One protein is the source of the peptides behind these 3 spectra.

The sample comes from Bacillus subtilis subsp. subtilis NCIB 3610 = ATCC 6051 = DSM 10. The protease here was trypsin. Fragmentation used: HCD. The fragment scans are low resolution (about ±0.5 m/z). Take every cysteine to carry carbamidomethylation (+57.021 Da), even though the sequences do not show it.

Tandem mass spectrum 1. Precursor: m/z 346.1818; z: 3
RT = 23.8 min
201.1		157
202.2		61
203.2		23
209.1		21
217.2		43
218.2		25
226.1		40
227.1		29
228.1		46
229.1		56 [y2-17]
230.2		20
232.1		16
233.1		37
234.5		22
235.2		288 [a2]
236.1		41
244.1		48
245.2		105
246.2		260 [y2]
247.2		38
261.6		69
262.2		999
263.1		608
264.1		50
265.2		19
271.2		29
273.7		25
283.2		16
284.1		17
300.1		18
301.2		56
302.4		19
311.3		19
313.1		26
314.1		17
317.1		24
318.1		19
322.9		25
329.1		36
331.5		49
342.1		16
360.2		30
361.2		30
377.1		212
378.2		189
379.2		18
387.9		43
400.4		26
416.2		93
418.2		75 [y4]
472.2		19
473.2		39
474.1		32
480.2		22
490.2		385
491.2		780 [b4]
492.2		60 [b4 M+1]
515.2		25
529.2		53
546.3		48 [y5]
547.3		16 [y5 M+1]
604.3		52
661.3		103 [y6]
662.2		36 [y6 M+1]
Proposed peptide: DFIDKGDVK, 99%

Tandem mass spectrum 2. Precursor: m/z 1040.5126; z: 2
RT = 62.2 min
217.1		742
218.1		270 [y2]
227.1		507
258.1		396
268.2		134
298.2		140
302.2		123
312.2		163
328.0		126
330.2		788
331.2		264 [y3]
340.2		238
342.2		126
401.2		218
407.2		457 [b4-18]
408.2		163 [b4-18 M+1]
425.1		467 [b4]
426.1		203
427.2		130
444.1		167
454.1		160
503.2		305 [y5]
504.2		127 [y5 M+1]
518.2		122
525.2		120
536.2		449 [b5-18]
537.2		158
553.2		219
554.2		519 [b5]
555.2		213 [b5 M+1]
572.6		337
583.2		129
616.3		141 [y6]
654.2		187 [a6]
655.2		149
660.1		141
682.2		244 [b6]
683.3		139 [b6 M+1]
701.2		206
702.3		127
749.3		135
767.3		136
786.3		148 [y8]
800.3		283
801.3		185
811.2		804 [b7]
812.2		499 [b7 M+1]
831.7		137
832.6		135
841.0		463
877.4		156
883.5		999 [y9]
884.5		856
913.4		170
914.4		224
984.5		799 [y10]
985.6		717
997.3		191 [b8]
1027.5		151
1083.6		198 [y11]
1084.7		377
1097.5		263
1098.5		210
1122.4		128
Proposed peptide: [Gln->pyro-Glu]-QPDTEQEWVTPGLLGDLAK, 99%

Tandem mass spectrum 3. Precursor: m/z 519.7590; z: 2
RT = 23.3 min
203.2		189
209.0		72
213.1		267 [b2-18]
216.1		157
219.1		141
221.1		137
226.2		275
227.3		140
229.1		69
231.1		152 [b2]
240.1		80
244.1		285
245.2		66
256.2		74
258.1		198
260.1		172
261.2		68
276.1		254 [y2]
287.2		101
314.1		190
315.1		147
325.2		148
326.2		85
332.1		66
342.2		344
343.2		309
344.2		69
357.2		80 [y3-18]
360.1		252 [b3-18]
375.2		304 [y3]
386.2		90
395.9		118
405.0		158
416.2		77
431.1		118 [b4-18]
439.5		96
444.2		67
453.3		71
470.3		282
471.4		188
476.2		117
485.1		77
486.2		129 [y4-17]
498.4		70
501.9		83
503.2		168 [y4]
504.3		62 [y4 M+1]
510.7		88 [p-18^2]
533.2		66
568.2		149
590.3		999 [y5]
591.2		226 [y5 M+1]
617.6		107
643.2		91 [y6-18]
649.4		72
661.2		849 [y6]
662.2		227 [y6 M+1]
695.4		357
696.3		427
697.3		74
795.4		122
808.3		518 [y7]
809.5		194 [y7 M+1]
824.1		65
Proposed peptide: ETFASQVEK, 99%

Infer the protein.
Disulfide bond formation protein D (bdbD, O32218).

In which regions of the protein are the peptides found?
DFIDKGDVK (86-94), QPDTEQEWVTPGLLGDLAK (136-154), ETFASQVEK (171-179).

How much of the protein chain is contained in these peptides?
covered=37; length=222 residues; coverage=17%